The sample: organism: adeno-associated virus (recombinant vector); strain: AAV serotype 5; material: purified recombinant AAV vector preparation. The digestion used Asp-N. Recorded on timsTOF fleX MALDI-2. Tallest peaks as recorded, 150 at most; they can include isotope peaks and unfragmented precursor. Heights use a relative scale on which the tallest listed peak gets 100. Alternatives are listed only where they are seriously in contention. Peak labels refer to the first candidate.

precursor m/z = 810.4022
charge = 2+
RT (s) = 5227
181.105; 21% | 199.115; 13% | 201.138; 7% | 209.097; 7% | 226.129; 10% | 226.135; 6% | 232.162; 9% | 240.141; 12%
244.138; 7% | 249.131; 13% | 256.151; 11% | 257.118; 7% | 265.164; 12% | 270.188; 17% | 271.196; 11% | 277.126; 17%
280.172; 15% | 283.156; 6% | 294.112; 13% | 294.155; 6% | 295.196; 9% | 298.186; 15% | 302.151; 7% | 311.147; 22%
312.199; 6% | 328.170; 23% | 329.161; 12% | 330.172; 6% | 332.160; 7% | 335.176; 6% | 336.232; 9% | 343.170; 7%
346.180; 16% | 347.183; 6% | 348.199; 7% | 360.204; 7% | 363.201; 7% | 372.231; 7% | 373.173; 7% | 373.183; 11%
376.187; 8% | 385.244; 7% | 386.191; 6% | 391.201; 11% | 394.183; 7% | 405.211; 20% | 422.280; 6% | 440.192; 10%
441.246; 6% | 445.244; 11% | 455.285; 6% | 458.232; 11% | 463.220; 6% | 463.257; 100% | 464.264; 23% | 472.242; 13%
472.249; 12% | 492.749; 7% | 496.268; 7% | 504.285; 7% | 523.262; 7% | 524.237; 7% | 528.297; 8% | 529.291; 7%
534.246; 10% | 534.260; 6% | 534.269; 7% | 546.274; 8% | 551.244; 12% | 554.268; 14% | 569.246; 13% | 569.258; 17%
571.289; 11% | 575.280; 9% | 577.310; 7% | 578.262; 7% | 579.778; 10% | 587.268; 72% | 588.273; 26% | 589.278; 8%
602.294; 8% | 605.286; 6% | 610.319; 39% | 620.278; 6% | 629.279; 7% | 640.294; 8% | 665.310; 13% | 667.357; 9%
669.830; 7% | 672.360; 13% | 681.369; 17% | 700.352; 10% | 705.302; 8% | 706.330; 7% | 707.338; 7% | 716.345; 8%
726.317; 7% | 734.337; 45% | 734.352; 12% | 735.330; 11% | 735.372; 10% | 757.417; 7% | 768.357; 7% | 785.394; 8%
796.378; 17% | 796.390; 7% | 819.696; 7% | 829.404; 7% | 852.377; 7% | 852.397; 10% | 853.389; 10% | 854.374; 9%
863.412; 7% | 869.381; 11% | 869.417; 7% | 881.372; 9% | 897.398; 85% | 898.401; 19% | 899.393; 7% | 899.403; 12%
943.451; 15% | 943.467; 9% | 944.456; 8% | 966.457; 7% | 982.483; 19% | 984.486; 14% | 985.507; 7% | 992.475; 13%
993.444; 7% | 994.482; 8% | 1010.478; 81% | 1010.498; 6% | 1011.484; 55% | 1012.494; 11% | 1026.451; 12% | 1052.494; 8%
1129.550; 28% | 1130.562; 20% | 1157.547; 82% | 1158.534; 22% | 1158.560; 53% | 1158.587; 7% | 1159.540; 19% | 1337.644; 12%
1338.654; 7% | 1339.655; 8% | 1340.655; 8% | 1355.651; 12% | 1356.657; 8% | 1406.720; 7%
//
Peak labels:
463.257  y(4)
610.319  y(5) +F
458.232  b(4)
587.268  b(5) +E
734.337  b(6) +F
897.398  b(7) +Y
1010.478  b(8) +L
1157.547  b(9) +F
1355.651  b(11) +PT
348.199  y(3)-H2O
445.244  y(4)-H2O
569.258  b(5)-H2O
440.192  b(7)-H2O^2+
992.475  b(8)-H2O
993.444  b(8)-NH3
1337.644  b(11)-H2O
982.483  a(8)
1129.550  a(9)
373.173  DKE internal
405.211  KEF internal
472.242  VDKE internal
571.289  FYLF internal
464.264  y(4) isotope
588.273  b(5) isotope
589.278  b(5) 2nd isotope
898.401  b(7) isotope
899.403  b(7) 2nd isotope
1011.484  b(8) isotope
1012.494  b(8) 2nd isotope
1130.562  a(9) isotope
1158.560  b(9) isotope
1338.654  b(11)-H2O isotope
1339.655  b(11)-H2O 2nd isotope
1340.655  b(11)-H2O 3rd isotope
1356.657  b(11) isotope
Interpretation: DVDKEFYLFPTVF
P(correct): 99%
PTMs: none
Calculated mass: 1618.7919 Da
Precursor error: -1.3 ppm
Matched intensity: 47%
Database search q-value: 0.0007
Observed mass: 1618.790 Da
Stretches of unproven order: D1-K4, P10-T11, V12-F13